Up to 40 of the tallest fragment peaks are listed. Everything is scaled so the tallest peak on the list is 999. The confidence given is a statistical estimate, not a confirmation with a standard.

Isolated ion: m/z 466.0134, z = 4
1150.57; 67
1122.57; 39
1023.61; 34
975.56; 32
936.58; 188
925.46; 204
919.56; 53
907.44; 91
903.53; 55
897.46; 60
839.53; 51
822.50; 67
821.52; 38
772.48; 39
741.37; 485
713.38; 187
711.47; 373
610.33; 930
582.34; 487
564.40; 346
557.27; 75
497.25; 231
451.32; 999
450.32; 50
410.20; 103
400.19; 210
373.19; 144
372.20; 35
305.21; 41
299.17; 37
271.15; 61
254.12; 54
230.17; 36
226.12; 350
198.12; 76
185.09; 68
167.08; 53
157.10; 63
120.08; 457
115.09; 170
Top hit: NREPLMPSPQFIK[TMTpro]
ID confidence: confident
Lower-ranked matches: n/a
Formula: C78[13C]7H138N20[15N]2O22S | Intensity explained: 94% | Bond coverage: 11 of 12 | Protein match: Mitochondrial import receptor subunit TOM70 (Tomm70, Q75Q39) | Protein positions: 248-260 | Order not shown by the fragments: N1-R2
What each peak is: 451.32 y1, 564.40 y2, 711.47 y3, 839.53 y4, 936.58 y5, 1023.61 y6, 271.15 b2, 400.19 b3, 497.25 b4, 610.33 b5, 741.37 b6, 925.46 b8, 1150.57 b10, 821.52 y4-H2O, 822.50 y4-NH3, 919.56 y5-NH3, 254.12 b2-NH3, 907.44 b8-H2O, 372.20 a3, 582.34 a5, 713.38 a6, 897.46 a8, 1122.57 a10, 157.10 internal-PS-CO, 167.08 internal-PS-H2O, 185.09 internal-PS, 198.12 internal-PQ-CO, 226.12 internal-PQ, 373.19 internal-PQF, 410.20 internal-PSPQ, 557.27 internal-PSPQF, 120.08 imm. F, 305.21 whole tag

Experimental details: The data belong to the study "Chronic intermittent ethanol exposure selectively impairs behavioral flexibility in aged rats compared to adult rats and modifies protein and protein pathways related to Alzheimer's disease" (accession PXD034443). This sample is of Rattus norvegicus origin. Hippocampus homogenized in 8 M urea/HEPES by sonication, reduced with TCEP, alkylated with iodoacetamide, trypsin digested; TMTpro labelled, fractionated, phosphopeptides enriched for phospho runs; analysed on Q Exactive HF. Recorded for this sample: material: hippocampus; time: young adult (8 weeks old at start); tmt mix: ethanol gavage and water gavage rats; fraction: 3. Proteins were digested with trypsin. Mass spectrometer used: Q Exactive HF.